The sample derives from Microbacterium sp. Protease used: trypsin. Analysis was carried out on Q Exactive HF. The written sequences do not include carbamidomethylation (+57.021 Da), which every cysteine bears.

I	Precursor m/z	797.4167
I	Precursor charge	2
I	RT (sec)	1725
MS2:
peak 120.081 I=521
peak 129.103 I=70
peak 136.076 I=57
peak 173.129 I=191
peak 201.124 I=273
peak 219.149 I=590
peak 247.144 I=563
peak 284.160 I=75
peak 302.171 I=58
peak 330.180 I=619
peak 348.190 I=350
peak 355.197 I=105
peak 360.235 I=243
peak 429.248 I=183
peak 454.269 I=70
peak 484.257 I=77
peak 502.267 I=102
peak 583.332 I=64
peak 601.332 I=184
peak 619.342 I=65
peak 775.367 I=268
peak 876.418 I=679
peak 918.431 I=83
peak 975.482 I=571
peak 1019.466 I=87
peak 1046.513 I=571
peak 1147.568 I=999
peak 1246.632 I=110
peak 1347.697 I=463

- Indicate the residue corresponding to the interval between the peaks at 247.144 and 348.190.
  For a gap of 101.046, the match is threonine (T), with residue mass 101.048.

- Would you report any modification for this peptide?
  No.

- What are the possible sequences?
  FVTVTAVTGNEDGRK (firm, 99%)

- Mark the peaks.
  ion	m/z
y(11)	1147.57
y(8)	876.42
b(3)-H2O	330.18
a(2)	219.15
y(9)	975.48
y(10)	1046.51
b(2)	247.14
F immonium	120.08
y(13)	1347.70
b(3)	348.19
int VT	201.12
y(7)	775.37
y(3)	360.24
int VT-CO	173.13
b(6)-H2O	601.33
b(4)-H2O	429.25
y(12)	1246.63
int TVT-H2O	284.16
y(1)-H2O	129.10
b(6)	619.34
int TVT	302.17

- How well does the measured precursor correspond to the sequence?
  theoretical_mz=797.4152; error=+1.9 ppm.

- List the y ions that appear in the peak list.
  y3, y7, y8, y9, y10, y11, y12 and y13.